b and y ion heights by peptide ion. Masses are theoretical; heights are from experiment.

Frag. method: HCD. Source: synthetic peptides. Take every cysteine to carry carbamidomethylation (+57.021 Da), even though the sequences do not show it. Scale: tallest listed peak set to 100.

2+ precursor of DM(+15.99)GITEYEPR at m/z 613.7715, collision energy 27
- 794.368 (100%) <y6>
- 964.473 (83%) <y8>
- 320.091 (37%) <b3>
- 263.070 (37%) <b2>
- 272.172 (29%) <y2>
- 564.278 (20%) <y4>
- 433.175 (18%) <b4>
- 693.320 (17%) <y5>
- 175.119 (10%) <y1>
- 907.452 (7%) <y7>

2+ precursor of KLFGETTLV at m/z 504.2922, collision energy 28
- 777.414 (100%) <b7>
- 890.498 (65%) <b8>
- 118.086 (47%) <y1>
- 231.170 (46%) <y2>
- 575.319 (13%) <b5>
- 676.366 (10%) <b6>
- 389.255 (6%) <b3>
- 242.186 (5%) <b2>
- 433.266 (4%) <y4>
- 332.218 (3%) <y3>
- 766.398 (2%) <y7>

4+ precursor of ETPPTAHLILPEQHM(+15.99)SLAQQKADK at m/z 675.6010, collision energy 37
- 813.899 (100%) <y14 2+>
- 988.542 (63%) <y9>
- 333.177 (54%) <y3>
- 788.426 (47%) <y7>
- 262.140 (33%) <y2>
- 870.441 (31%) <y15 2+>
- 589.330 (31%) <y5>
- 147.113 (31%) <y1>
- 461.272 (27%) <y4>
- 231.098 (26%) <b2>
- 717.389 (26%) <y6>
- 636.822 (25%) <y11 2+>
- 791.418 (21%) <y21 3+>
- 926.983 (20%) <y16 2+>
- 901.510 (19%) <y8>
- 1135.578 (16%) <y10>
- 823.769 (16%) <y22 3+>
- 1626.790 (7%) <y14>
- 542.935 (6%) <y14 3+>
- 700.851 (6%) <y12 2+>
- 782.910 (6%) <b14 2+>
- 394.717 (5%) <y7 2+>

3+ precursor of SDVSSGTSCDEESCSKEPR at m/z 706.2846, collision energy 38
- 272.172 (100%) <y2>
- 863.404 (38%) <y7>
- 992.447 (25%) <y8>
- 1121.489 (18%) <y9>
- 616.341 (16%) <y5>
- 432.206 (16%) <y7 2+>
- 1236.516 (15%) <y10>
- 401.214 (15%) <y3>
- 203.066 (14%) <b2>
- 864.844 (14%) <y15 2+>
- 175.119 (13%) <y1>
- 302.135 (11%) <b3>
- 529.309 (11%) <y4>
- 1396.547 (9%) <y11>
- 792.817 (9%) <y13 2+>
- 776.372 (9%) <y6>
- 821.328 (8%) <y14 2+>
- 389.167 (8%) <b4>

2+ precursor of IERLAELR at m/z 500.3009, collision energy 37
- 288.203 (100%) <y2>
- 712.399 (75%) <b6>
- 175.119 (54%) <y1>
- 379.238 (29%) <y6 2+>
- 601.367 (28%) <y5>
- 488.283 (18%) <y4>
- 583.356 (17%) <b5>
- 399.235 (16%) <b3>
- 243.134 (11%) <b2>
- 825.483 (8%) <b7>
- 443.759 (7%) <y7 2+>
- 417.246 (5%) <y3>
- 512.319 (4%) <b4>
- 356.703 (2%) <b6 2+>
- 301.187 (1%) <y5 2+>
- 292.182 (1%) <b5 2+>
- 757.468 (1%) <y6>

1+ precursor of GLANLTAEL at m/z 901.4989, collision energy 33
- 356.193 (100%) <b4>
- 469.277 (91%) <b5>
- 171.113 (77%) <b2>
- 242.150 (77%) <b3>
- 570.325 (47%) <b6>
- 641.362 (28%) <b7>
- 261.145 (25%) <y2>
- 433.229 (16%) <y4>
- 770.404 (13%) <b8>
- 332.182 (12%) <y3>
- 132.102 (9%) <y1>

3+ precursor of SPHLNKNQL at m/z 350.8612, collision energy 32
- 132.102 (100%) <y1>
- 322.151 (51%) <b3>
- 435.235 (32%) <b4>
- 433.746 (18%) <y7 2+>
- 549.278 (17%) <b5>
- 185.092 (16%) <b2>
- 616.341 (14%) <y5>
- 502.298 (11%) <y4>
- 161.579 (7%) <b3 2+>

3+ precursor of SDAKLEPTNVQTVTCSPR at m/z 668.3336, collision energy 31
- 820.398 (100%) <y7>
- 620.282 (92%) <y5>
- 948.457 (65%) <y8>
- 644.325 (65%) <b6>
- 719.350 (52%) <y6>
- 956.468 (52%) <b9>
- 519.234 (30%) <y4>
- 359.204 (19%) <y3>
- 528.272 (19%) <b10 2+>
- 842.425 (17%) <b8>
- 1055.537 (16%) <b10>
- 203.066 (14%) <b2>
- 515.282 (14%) <b5>
- 478.738 (13%) <b9 2+>
- 958.481 (10%) <y17 2+>
- 272.172 (10%) <y2>
- 642.825 (8%) <b12 2+>
- 175.119 (8%) <y1>
- 310.645 (8%) <y5 2+>
- 258.145 (7%) <b5 2+>
- 402.198 (6%) <b4>
- 1047.525 (5%) <y9>
- 680.338 (5%) <y12 2+>
- 421.716 (5%) <b8 2+>
- 474.732 (4%) <y8 2+>
- 274.103 (3%) <b3>

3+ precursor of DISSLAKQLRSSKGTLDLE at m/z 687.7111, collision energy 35
- 917.007 (100%) <y17 2+>
- 229.118 (70%) <b2>
- 786.939 (70%) <b15 2+>
- 843.481 (50%) <b16 2+>
- 148.060 (35%) <y1>
- 773.433 (30%) <y14 2+>
- 873.491 (28%) <y16 2+>
- 900.994 (28%) <b17 2+>
- 829.975 (27%) <y15 2+>
- 261.145 (26%) <y2>
- 737.915 (17%) <y13 2+>
- 316.150 (11%) <b3>
- 643.857 (9%) <b12 2+>
- 707.904 (7%) <b13 2+>
- 736.415 (5%) <b14 2+>
- 403.182 (5%) <b4>
- 1105.585 (4%) <y10>
- 673.867 (4%) <y12 2+>
- 1199.674 (4%) <b11>
- 957.536 (3%) <b18 2+>
- 376.171 (3%) <y3>
- 775.420 (3%) <y7>
- 949.484 (3%) <y9>
- 516.266 (3%) <b5>
- 1218.669 (3%) <y11>
- 1346.727 (2%) <y12>
- 587.304 (2%) <b6>

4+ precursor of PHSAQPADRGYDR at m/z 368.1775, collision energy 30
- 475.228 (100%) <y8 2+>
- 235.119 (47%) <b2>
- 426.702 (39%) <y7 2+>
- 175.119 (32%) <y1>
- 333.670 (19%) <y5 2+>
- 391.183 (13%) <y6 2+>
- 393.188 (13%) <b4>
- 322.151 (11%) <b3>
- 510.231 (9%) <y4>
- 317.154 (7%) <y8 3+>
- 197.098 (3%) <b4 2+>
- 394.188 (2%) <b11 3+>
- 261.124 (2%) <y6 3+>
- 261.127 (2%) <b5 2+>
- 521.247 (1%) <b5>
- 453.209 (1%) <y3>

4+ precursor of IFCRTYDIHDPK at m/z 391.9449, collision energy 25
- 244.166 (100%) <y2>
- 956.429 (17%) <b7>
- 147.113 (11%) <y1>
- 441.205 (6%) <b10 3+>
- 261.160 (4%) <b2>
- 484.563 (4%) <y11 3+>
- 496.251 (3%) <y4>
- 305.171 (3%) <y5 2+>
- 652.806 (2%) <y10 2+>
- 478.718 (2%) <b7 2+>
- 402.862 (1%) <b9 3+>
- 359.193 (1%) <y3>
- 609.336 (1%) <y5>

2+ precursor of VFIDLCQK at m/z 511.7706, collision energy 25
- 776.397 (100%) <y6>
- 247.144 (45%) <b2>
- 663.313 (40%) <y5>
- 923.466 (21%) <y7>
- 548.286 (12%) <y4>
- 462.236 (7%) <y7 2+>
- 388.702 (6%) <y6 2+>
- 435.202 (6%) <y3>
- 360.228 (3%) <b3>
- 475.255 (2%) <b4>
- 275.171 (2%) <y2>
- 147.113 (1%) <y1>
- 588.339 (1%) <b5>
- 876.428 (1%) <b7>